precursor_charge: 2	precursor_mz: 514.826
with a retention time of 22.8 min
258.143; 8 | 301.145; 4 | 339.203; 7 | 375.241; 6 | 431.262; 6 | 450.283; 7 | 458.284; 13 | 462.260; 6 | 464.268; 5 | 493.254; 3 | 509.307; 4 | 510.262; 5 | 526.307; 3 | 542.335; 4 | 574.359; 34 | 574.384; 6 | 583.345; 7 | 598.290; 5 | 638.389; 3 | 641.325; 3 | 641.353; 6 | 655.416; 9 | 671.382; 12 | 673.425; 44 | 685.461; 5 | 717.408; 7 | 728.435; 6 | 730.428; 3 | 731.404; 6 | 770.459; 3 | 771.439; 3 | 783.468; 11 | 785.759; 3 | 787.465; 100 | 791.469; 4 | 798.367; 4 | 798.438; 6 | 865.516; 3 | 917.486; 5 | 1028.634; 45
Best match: IKNVSIQVK (0.99)
Molecular formula: C46H85N13O13
Calculated mass: 1027.6390 Da
Backbone bonds with an ion: 7 of 8
From protein: Alpha-2-macroglobulin domain protein (SAMN05444388_101405, A0A1M5GGP9)
Neutral mass: 1027.637 Da
Order taken from the database: V8-K9
Marked peaks: 339.203 b3-NH3, 458.284 y8²⁺, 542.335 b5, 574.359 y5, 638.389 b6-NH3, 655.416 b6, 673.425 y6, 783.468 b7, 787.465 y7, 865.516 b8-NH3

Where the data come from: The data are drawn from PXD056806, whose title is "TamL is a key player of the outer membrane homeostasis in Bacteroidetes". Derived from Flavobacterium johnsoniae. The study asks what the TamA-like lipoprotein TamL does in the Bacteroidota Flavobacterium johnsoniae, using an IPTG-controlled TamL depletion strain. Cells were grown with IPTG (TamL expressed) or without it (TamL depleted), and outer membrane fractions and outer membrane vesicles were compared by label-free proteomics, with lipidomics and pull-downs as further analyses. Outer membrane or OMV proteins digested by FASP with trypsin; nanoLC (C18 Aurora 25 cm, 60 min gradient) on timsTOF Pro with DDA-PASEF. Experimental condition: medium: CYE medium. Digestion: trypsin. The experiment used timsTOF Pro as its mass spectrometer.